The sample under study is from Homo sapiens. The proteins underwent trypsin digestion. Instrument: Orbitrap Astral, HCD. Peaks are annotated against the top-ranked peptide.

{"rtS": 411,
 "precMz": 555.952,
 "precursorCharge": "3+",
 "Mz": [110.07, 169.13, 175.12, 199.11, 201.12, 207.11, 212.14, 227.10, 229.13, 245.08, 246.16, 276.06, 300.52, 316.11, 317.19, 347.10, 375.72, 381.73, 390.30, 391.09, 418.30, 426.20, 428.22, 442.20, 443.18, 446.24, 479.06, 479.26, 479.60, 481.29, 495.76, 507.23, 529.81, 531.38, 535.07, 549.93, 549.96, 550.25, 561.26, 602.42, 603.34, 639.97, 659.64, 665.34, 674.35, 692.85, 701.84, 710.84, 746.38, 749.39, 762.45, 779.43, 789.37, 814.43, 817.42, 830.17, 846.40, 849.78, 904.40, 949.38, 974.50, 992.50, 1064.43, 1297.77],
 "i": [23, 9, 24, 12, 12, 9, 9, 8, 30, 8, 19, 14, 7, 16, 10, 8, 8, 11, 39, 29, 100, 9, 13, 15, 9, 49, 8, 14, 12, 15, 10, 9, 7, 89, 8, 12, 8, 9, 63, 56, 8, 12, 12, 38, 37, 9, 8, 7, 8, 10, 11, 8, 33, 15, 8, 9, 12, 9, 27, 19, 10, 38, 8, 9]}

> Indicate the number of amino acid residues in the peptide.
Number of residues: 12.

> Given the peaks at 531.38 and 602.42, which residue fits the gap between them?
Peak-to-peak difference 71.04; matches alanine (A), residue mass 71.04.

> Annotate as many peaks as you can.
{"y_1+": 175.12, "y_2-NH3+": 229.13, "int DE": 245.08, "y_2+": 246.16, "int C(cam)D": 276.06, "int DEA": 316.11, "y_3+": 317.19, "int AC(cam)D": 347.10, "a_1+": 390.30, "int C(cam)DD": 391.09, "b_1+": 418.30, "y_4-H2O+": 428.22, "y_4+": 446.24, "b_2+": 531.38, "y_5+": 561.26, "b_3+": 602.42, "y_6+": 674.35, "b_4+": 762.45, "y_7+": 789.37, "y_8+": 904.40, "b_6-H2O+": 974.50, "b_6+": 992.50, "y_9+": 1064.43}

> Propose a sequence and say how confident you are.
(tmtpro)-ILAC(cam)DDLDEAAR - 0.99

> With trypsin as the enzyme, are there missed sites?
None were missed.

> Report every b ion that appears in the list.
b1, b2, b3, b4 and b6.

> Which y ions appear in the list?
y1, y2, y3, y4, y5, y6, y7, y8 and y9.

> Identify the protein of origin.
Succinate--CoA ligase [ADP-forming] subunit beta, mitochondrial (SUCLA2, Q9P2R7), residues 427 to 438.